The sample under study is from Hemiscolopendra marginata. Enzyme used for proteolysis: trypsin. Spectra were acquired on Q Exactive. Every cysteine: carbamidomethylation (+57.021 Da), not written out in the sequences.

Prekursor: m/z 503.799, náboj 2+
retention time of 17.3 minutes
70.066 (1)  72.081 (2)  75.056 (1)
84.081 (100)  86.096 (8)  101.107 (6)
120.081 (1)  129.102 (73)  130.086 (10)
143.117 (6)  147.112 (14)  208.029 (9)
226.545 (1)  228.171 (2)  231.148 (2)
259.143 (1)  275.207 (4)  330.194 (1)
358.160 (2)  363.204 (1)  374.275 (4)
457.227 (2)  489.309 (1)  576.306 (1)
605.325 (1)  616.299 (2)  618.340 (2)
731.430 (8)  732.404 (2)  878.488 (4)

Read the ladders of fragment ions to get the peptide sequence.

For precursor m/z 503.799 and charge 2+: neutral mass 1005.583 Da.

For the y series, read from the C-terminus and start from water plus a proton (19.018):
y1 147.112: +128.094 = K
y2 275.207: +128.095 = K
y3 374.275: +99.068 = V
y4 489.309: +115.034 = D
y5 618.340: +129.031 = E
y6 731.430: +113.090 = L/I
y7 878.488: +147.058 = F
Beyond the last y ion, up to the whole peptide (MH+): 128.10 = K

KFLEDVKK, calculated mass 1005.586 Da, is the peptide that was matched. These steps cannot tell L from I.

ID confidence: 99%
Peak annotations: y(1) at 147.112, y(2) at 275.207, y(3) at 374.275, y(4) at 489.309, y(5) at 618.340, y(6) at 731.430, y(7) at 878.488, b(6) at 732.404, y(1)-18 at 129.102, y(1)-17 at 130.086, b(2)-17 at 259.143, b(5)-17 at 616.299, a(1) at 101.107, LED internal at 358.160, LEDV internal at 457.227, immonium V at 72.081, immonium K-17 at 84.081, immonium L/I at 86.096, immonium F at 120.081